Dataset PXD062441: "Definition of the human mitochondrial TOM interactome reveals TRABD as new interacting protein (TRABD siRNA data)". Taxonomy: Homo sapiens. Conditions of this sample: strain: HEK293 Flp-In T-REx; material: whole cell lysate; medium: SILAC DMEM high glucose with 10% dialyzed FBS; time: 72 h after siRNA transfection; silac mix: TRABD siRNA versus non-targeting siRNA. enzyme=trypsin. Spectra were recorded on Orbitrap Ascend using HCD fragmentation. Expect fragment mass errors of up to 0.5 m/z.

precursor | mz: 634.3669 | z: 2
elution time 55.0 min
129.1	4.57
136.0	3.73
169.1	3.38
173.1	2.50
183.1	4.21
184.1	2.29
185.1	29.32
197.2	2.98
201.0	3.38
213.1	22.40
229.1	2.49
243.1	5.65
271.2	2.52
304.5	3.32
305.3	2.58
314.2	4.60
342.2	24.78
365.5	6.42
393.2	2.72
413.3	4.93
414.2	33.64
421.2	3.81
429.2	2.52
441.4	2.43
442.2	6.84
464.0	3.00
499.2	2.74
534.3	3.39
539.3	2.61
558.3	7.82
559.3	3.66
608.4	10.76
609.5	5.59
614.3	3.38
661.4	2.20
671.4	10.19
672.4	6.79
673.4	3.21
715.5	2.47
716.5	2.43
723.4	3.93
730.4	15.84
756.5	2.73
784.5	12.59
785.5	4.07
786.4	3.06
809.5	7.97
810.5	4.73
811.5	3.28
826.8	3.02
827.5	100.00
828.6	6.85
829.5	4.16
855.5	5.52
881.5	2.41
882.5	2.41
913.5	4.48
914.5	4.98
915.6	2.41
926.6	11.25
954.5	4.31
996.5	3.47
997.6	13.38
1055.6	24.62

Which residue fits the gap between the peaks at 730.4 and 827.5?
Gap of 97.1 observed, consistent with residue mass 97.1 for proline (P).

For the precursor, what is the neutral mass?
Mass (neutral) 1266.719 Da, computed as (m/z − 1.00728) × 2.

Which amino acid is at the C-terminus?
R (arginine).

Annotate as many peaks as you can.
y4 (534.3), y6 +PV (730.4), y7 +P (827.5), y7(2+) (414.2), y8 +V (926.6), y9 +E (1055.6), b2 +VL (213.1), b3 +E (342.2), b4 +V (441.4), b9 (996.5), y7-18 (809.5), a3 (314.2), a4 (413.3), y1 or a2 (185.1), Imm-Y (136.0), y7 M+1 (828.6)

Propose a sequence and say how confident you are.
VLEVPPVVYSR[Label:13C(6)15N(4)] [99%]

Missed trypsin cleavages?
There are none.